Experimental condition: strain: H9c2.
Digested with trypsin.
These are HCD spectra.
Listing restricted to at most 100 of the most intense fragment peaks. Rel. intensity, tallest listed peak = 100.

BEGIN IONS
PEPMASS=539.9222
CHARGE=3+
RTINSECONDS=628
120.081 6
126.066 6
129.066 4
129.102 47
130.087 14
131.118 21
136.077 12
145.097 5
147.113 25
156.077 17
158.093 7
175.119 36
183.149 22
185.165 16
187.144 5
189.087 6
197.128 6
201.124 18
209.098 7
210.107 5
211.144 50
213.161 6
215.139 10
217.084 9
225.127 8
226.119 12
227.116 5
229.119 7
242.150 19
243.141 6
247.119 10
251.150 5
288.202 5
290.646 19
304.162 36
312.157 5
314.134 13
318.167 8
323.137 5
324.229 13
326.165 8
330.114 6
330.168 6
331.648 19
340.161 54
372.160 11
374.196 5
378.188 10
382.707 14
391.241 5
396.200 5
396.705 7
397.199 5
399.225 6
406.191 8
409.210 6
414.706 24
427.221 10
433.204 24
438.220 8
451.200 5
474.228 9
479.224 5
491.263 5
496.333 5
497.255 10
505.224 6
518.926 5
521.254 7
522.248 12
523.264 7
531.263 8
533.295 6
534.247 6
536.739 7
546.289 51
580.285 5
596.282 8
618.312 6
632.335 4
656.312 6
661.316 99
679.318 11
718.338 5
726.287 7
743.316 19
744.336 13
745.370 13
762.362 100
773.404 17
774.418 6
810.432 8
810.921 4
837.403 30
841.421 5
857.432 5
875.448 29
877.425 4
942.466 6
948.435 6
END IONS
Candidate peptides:
1) NKHEAM[+31.9898]ITDLEER: 90%
Theoretical neutral mass: 1616.7464 Da; Explained intensity: 36%; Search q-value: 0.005; Neutral mass: 1616.745 Da
Marked peaks: 158.093 -> y1-NH3, 175.119 -> y1, 226.119 -> b2-NH3, 290.646 -> b5++, 304.162 -> y2, 312.157 -> ITD-H2O internal, 330.168 -> ITD internal, 372.160 -> b6++, 433.204 -> y3, 479.224 -> b8++, 534.247 -> parent-NH3+++, 536.739 -> b9++, 546.289 -> y4, 580.285 -> b5, 661.316 -> y5, 726.287 -> b6-NH3, 743.316 -> b6, 762.362 -> y6, 857.432 -> y7-H2O, 875.448 -> y7